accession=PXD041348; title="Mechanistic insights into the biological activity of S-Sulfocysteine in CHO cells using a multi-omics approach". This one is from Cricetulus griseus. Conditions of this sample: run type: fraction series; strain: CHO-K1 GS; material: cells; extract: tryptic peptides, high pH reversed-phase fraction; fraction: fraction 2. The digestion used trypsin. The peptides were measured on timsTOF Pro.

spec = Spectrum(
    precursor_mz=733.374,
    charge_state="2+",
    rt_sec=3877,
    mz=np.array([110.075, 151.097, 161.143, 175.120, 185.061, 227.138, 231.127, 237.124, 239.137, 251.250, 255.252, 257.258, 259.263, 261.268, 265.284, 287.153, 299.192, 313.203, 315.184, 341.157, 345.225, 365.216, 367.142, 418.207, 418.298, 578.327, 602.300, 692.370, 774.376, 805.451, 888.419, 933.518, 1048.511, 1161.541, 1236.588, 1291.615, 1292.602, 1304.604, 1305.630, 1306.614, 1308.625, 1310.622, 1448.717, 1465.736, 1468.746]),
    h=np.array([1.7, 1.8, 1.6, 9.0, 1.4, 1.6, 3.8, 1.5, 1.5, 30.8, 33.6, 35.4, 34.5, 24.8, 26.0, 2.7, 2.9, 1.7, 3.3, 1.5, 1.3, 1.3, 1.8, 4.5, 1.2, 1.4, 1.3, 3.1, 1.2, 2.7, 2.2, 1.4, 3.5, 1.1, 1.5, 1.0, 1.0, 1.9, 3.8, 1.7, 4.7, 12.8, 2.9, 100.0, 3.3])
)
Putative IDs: {"[+304.2071]-IC[+57.0215]NLQDNER": 0.90}
Modified residues: a TMTpro tag on the N-terminus and carbamidomethylation on C2
Elemental formula: C53[13C]7H101N17[15N]2O21S
Theoretical neutral mass: 1464.7316 Da
Share of listed intensity explained: 33%
Bond coverage: 7 of 8
Identified fragments: 1465.736 [parent], 175.120 [y1], 418.207 [y3], 692.370 [b3], 805.451 [b4], 888.419 [y7], 933.518 [b5], 578.327 [b2], 418.298 [b1], 774.376 [y6], 1291.615 [b8]